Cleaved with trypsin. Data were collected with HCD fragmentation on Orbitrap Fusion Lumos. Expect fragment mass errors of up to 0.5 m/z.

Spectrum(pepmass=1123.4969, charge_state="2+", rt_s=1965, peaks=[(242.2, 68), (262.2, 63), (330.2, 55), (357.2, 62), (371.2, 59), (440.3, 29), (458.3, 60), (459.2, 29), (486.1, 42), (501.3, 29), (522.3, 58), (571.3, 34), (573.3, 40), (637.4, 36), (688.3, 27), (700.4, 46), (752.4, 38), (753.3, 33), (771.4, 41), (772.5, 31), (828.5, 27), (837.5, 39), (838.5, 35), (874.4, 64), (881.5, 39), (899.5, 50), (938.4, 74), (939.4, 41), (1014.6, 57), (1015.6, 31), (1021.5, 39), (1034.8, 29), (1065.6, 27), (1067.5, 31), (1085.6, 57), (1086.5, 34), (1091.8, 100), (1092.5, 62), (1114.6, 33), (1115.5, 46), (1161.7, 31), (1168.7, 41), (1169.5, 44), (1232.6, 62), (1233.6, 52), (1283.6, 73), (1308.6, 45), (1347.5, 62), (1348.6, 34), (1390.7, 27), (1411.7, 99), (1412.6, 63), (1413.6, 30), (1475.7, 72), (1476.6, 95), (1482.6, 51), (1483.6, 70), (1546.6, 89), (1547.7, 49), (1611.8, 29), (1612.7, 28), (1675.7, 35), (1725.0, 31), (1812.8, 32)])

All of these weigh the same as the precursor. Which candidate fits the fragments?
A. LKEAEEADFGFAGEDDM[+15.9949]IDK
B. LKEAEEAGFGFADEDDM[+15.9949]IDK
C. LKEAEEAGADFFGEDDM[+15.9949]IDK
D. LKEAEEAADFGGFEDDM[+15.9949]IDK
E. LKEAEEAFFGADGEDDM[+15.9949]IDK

The answer is LKEAEEAGADFFGEDDM[+15.9949]IDK, option C.

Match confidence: very strong, 99%
Assigned peaks: y14 at 1546.6, y8 at 938.4, y13 at 1475.7, b2 at 242.2, y2 at 262.2, y10 at 1232.6, y11 at 1347.5, b3 at 371.2, y4 at 522.3, y9 at 1085.6, b10 at 1014.6, y10 M+1 at 1233.6, b9 at 899.5, y14 M+1 at 1547.7, b6 at 700.4, b12 at 1308.6, y8 M+1 at 939.4, b7 at 771.4, b9-H2O or y7 at 881.5, y6 at 752.4, y5 at 637.4, y15 at 1675.7, b5 at 571.3, y11 M+1 at 1348.6, y9 M+1 at 1086.5, precursor-H2O++ at 1114.6, b11 at 1161.7, b10 M+1 at 1015.6, b8 at 828.5